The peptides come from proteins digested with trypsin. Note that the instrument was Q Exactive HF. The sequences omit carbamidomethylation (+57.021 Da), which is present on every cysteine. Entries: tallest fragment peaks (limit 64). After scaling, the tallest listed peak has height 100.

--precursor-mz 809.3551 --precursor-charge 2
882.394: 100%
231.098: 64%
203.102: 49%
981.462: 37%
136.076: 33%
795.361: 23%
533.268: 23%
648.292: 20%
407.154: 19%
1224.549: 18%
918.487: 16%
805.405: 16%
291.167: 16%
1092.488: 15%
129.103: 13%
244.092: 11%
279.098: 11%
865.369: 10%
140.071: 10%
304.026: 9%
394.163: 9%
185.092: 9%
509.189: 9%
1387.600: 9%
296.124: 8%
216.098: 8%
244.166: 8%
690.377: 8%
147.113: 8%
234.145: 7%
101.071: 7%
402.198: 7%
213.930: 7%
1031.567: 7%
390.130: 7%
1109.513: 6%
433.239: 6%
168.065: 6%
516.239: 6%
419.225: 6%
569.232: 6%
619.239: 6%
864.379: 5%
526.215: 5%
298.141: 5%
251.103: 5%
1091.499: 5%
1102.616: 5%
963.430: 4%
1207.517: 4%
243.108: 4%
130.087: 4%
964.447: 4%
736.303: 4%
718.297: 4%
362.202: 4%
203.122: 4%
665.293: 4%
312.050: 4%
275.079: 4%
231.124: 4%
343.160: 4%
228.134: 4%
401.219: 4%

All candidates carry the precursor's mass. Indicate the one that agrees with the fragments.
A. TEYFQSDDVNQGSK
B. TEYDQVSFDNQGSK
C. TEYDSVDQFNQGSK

B, namely TEYDQVSFDNQGSK. Count the b and y ions that match: 9 for A, 16 for B and 11 for C.

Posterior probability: 0.99
Interpreted peaks:
101.071: immonium Q
129.103: y1-H2O
130.087: y1-NH3
136.076: immonium Y
147.113: y1
203.102: a2
216.098: internal DQ-CO
228.134: internal QV
231.098: b2
234.145: y2
243.108: internal NQ
244.092: internal DQ
251.103: internal YD-CO
279.098: internal YD
291.167: y3
343.160: internal DQV
394.163: b3
401.219: y4-H2O
402.198: y4-NH3
407.154: internal YDQ
419.225: y4
509.189: b4
516.239: y5-NH3
533.268: y5
619.239: b5-H2O
648.292: y6
718.297: b6-H2O
736.303: b6
795.361: y7
864.379: y8-H2O
865.369: y8-NH3
882.394: y8
964.447: y9-NH3
981.462: y9
1091.499: y10-H2O
1092.488: y10-NH3
1109.513: y10
1207.517: y11-NH3
1224.549: y11
1387.600: y12